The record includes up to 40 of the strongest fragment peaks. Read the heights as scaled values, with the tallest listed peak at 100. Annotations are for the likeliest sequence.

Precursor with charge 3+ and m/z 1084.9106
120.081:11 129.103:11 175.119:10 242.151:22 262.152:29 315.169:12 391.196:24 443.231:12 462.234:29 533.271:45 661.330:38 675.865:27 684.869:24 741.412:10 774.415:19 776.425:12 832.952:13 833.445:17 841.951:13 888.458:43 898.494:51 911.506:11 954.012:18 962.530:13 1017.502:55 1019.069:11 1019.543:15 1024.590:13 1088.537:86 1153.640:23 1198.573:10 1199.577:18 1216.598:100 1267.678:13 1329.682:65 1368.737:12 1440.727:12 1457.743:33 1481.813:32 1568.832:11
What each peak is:
| m/z | ion |
|---|---|
| 175.12 | y1 +R |
| 262.15 | y2 +S |
| 391.20 | y3 +E |
| 462.23 | y4 +A |
| 533.27 | y5 +A |
| 661.33 | y6 +Q |
| 774.42 | y7 +L |
| 888.46 | y8 +N |
| 1017.50 | y9 +E |
| 1088.54 | y10 +A |
| 1216.60 | y11 +Q |
| 1329.68 | y12 +I |
| 1457.74 | y13 +Q |
| 911.51 | b9 |
| 1024.59 | b10 +L |
| 1153.64 | b11 +E |
| 1267.68 | b12 +N |
| 1368.74 | b13 +T |
| 684.87 | b13^2+ |
| 1481.81 | b14 +I |
| 741.41 | b14^2+ |
| 841.95 | b16^2+ +SN |
| 898.49 | b17^2+ +L |
| 962.53 | b18^2+ +Q |
| 1019.07 | b19^2+ +I |
| 1199.58 | y11-17 |
| 1440.73 | y13-17 |
| 675.87 | b13-18^2+ |
| 954.01 | b18-17^2+ |
| 242.15 | LQ internal |
| 315.17 | ISN internal |
| 443.23 | SNLQ internal |
Shortlist:
1) ASLGALQNRLENTISNLQIQAENLQAAESR (confident)
Modified residues: none | Theoretical neutral mass: 3251.6858 Da | Matched intensity: 90% | Bond coverage: 20 of 29 | Protein's organism: Nitratidesulfovibrio vulgaris | Precursor neutral mass: 3251.710 Da | Order not shown by the fragments: A1-R9, S15-N16

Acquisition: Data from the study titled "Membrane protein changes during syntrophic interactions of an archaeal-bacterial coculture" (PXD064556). Species in the dataset: Nitratidesulfovibrio vulgaris str. Hildenborough and Methanococcus maripaludis S2. The sample: material: whole cells; medium: CCMA medium, anaerobic, 37 °C; time: stationary phase. Proteolysis was carried out with trypsin. Fragmentation was carried out by HCD, with Orbitrap Exploris 480 as the instrument.